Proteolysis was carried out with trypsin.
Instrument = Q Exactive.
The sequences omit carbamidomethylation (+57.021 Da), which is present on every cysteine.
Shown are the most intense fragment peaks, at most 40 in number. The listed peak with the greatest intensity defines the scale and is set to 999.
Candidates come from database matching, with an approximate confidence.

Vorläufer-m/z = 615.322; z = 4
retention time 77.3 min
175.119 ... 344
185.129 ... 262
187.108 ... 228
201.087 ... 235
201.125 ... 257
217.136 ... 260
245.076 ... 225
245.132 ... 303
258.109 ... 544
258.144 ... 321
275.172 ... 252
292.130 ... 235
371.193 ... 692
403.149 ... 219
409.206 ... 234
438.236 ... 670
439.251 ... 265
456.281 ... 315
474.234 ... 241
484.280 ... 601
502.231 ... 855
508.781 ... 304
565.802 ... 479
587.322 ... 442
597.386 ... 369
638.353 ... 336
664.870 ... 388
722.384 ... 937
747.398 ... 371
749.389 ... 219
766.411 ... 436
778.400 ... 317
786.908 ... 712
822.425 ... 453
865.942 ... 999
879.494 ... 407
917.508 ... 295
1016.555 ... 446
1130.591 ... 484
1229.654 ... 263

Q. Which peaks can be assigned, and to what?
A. 275.172 = y2+, 438.236 = y3+, 638.353 = y5+, 766.411 = y6+, 879.494 = y7+, 1016.555 = y8+, 508.781 = y8++, 1130.591 = y9+, 565.802 = y9++, 664.870 = y11++, 722.384 = y12++, 786.908 = y13++, 822.425 = y14++, 865.942 = y15++, 371.193 = b4+, 484.280 = b5+, 258.144 = y2-NH3+, 749.389 = y6-NH3+, 778.400 = y13-NH3++, 456.281 = a5+, 1229.654 = parent++, 185.129 = internal AL, 201.087 = internal EA, 201.125 = internal IS, 217.136 = internal LM-CO, 245.076 = internal ED, 245.132 = internal LM, 258.109 = internal GEA, 292.130 = internal YQ, 403.149 = internal SAED

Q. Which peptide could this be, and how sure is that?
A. IGEALMISAEDVVNHIQSIYQK (prob. 99%)

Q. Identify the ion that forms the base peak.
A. The peak at m/z 865.942 comes from y15++, that is, the last 15 residues (SAEDVVNHIQSIYQK), charge 2+.

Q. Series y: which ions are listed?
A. y2, y3, y5, y6, y7, y8, y9, y11, y12, y13, y14 and y15.